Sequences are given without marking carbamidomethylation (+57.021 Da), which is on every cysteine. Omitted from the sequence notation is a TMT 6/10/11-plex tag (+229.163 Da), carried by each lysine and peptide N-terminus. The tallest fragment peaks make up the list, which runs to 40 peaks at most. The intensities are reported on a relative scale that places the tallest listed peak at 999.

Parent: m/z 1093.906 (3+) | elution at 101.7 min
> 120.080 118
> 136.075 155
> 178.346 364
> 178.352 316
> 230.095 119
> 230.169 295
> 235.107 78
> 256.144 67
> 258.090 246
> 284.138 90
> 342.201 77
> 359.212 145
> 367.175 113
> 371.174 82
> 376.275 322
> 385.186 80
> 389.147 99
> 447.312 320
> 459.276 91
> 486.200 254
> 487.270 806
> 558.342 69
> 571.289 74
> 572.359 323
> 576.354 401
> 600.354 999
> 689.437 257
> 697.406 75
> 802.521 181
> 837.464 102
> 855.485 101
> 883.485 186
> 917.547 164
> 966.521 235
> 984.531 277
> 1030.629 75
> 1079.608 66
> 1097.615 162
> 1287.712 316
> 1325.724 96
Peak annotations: 600.35 -> b3; 487.27 -> b2; 576.35 -> y3; 572.36 -> a3; 376.28 -> y1; 447.31 -> y2; 1287.71 -> y9; 230.17 -> whole tag; 984.53 -> b6; 689.44 -> y4; 486.20 -> int(PCID); 258.09 -> int(PC); 966.52 -> b6-H2O; 883.49 -> b5; 802.52 -> y5; 917.55 -> y6; 1097.62 -> b7; 136.08 -> immonium Y; 359.21 -> b1; 230.10 -> int(PC-CO); 120.08 -> immonium F; 367.18 -> int(PWT-H2O); 855.49 -> a5; 389.15 -> int(CID); 1325.72 -> b9; 459.28 -> y6²⁺; 284.14 -> int(PW); 371.17 -> int(PCI); 385.19 -> int(PWT); 342.20 -> int(LID); 697.41 -> b4; 1030.63 -> y7; 558.34 -> y3-H2O; 256.14 -> int(PW-CO); 1079.61 -> b7-H2O
Peptide: EQIPWTLIDFYDNQPCIDLIEAK
Reliability: 99%
Share of listed intensity explained: 89%
Cleavages seen: 16 of 22
Order not fixed by the main ion series: I8-D9, F10-Q14, P15-C16

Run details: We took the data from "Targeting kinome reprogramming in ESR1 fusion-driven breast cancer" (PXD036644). Species in the dataset: Homo sapiens and Mus musculus. Sample details: material: patient-derived xenograft tumor; clinical group: ER-positive breast cancer; fraction: 05. The enzyme used for digestion was trypsin. Fragmentation by HCD; spectra measured on LTQ Orbitrap.